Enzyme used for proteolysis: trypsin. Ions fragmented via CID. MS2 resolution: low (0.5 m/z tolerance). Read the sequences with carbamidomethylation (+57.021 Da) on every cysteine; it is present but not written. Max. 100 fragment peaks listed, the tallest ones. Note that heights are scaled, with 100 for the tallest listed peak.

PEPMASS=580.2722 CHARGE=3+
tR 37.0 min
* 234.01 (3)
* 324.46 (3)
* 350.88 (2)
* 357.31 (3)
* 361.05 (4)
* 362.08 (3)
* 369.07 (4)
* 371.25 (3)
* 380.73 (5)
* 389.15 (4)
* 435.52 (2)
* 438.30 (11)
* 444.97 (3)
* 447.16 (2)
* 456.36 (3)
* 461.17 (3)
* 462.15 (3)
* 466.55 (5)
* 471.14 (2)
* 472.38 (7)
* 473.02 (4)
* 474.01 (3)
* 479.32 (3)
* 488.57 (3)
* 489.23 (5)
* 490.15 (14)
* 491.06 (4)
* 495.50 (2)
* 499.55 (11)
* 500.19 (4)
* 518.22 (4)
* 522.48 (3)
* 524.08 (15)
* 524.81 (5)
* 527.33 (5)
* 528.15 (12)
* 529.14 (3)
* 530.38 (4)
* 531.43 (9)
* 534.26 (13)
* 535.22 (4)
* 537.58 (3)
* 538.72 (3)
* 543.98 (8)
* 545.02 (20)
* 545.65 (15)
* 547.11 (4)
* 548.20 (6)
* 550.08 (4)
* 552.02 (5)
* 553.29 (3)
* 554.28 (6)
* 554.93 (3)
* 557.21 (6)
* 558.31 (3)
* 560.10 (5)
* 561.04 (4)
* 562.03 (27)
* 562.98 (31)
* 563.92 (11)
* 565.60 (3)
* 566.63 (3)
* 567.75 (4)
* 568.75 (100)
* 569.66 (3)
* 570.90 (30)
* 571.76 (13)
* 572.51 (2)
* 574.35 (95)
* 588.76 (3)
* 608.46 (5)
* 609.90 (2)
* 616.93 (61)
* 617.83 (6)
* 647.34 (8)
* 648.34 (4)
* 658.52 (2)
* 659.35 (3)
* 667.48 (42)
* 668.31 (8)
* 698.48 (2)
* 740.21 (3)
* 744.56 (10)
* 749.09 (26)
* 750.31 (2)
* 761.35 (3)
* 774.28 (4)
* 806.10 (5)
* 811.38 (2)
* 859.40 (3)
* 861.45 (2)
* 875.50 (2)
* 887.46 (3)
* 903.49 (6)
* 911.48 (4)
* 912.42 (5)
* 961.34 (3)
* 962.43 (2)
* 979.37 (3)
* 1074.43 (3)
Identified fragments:
  234.01 y2
  371.25 y3
  438.30 y7²⁺
  490.15 b9²⁺ or b4-NH3
  499.55 y13³⁺
  524.08 y9²⁺
  534.26 y4
  535.22 y4 13C
  574.35 prec-H2O³⁺
  616.93 y11²⁺
  647.34 y5
  648.34 y5 13C
  667.48 y12²⁺
  749.09 b7 or y13²⁺
  875.50 y7
  979.37 b9
Peptide: QNYTGQGDDLIYHSK (0.99)
Intensity explained: 36% | Bond coverage: 10 of 14 | Neutral mass: 1737.795 Da | Order taken from the database: Q1-N2, G5-Q6, G7-D8, S14-K15